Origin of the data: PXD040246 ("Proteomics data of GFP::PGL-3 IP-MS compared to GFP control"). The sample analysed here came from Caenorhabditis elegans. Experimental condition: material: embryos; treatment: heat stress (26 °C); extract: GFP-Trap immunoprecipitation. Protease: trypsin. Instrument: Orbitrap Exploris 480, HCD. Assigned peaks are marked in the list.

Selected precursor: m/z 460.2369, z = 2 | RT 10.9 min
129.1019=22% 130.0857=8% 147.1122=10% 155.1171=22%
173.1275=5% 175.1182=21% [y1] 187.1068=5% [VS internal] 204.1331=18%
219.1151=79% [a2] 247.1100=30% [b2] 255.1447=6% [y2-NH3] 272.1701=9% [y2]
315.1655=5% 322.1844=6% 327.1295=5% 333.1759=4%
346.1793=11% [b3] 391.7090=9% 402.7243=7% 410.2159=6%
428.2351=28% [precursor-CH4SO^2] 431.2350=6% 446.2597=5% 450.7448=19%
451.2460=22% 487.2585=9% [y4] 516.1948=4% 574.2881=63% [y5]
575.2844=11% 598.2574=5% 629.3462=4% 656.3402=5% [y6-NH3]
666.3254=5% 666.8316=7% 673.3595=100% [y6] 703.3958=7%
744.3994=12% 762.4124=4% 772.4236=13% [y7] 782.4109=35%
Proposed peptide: M(ox)VVSNTPR
Conf.: 99%
Elemental formula: C37H66N12O13S | Error: -0.1 ppm | Explained intensity: 58% | Order taken from the database: N5-T6